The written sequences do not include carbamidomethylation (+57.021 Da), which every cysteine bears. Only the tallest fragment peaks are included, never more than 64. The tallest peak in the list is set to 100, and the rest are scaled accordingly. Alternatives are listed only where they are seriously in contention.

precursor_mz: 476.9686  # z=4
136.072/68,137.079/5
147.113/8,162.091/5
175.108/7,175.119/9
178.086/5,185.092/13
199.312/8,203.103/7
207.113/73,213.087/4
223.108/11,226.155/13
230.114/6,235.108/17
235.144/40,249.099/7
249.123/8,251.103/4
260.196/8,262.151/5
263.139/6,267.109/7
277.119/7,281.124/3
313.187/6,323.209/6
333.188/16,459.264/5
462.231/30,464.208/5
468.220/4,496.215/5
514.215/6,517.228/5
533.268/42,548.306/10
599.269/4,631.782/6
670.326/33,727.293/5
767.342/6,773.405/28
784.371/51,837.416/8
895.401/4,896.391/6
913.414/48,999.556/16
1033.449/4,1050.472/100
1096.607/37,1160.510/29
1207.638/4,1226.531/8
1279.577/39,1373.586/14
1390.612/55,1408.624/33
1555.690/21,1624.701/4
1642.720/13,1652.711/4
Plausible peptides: {"VYSFETQHENHAEASR": "high, 99%"}
PTMs: none; Cleavages seen: 13 of 15; Precursor neutral mass: 1903.845 Da; Order not fixed by the main ion series: V1-Y2, T6-Q7
Fragment matches: 175.12 is y1 | 262.15 is y2 | 333.19 is y3 | 462.23 is y4 | 533.27 is y5 | 670.33 is y6 | 784.37 is y7 | 913.41 is y8 | 1050.47 is y9 | 1279.58 is y11 | 1408.62 is y12 | 1555.69 is y13 | 1642.72 is y14 | 263.14 is b2 | 223.11 is y4-17(2+) | 767.34 is y7-17 | 895.40 is y8-18 | 896.39 is y8-17 | 1033.45 is y9-17 | 517.23 is y9-17(2+) | 1160.51 is y10-18 | 631.78 is y11-17(2+) | 1390.61 is y12-18 | 1624.70 is y14-18 | 235.14 is a2 | 207.11 is internal-SF-28 | 230.11 is internal-TQ | 235.11 is internal-SF | 249.10 is internal-HE-18 | 249.12 is internal-FE-28 | 251.10 is internal-YS | 267.11 is internal-HE | 277.12 is internal-FE | 496.22 is internal-ETQH

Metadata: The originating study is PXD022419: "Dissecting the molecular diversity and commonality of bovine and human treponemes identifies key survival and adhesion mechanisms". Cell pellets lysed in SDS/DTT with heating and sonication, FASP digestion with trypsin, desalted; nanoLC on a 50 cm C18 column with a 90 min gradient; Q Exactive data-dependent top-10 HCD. Experimental condition: organism: Treponema phagedenis; material: cell pellet. Cleaved with trypsin. The instrument in this experiment was Q Exactive.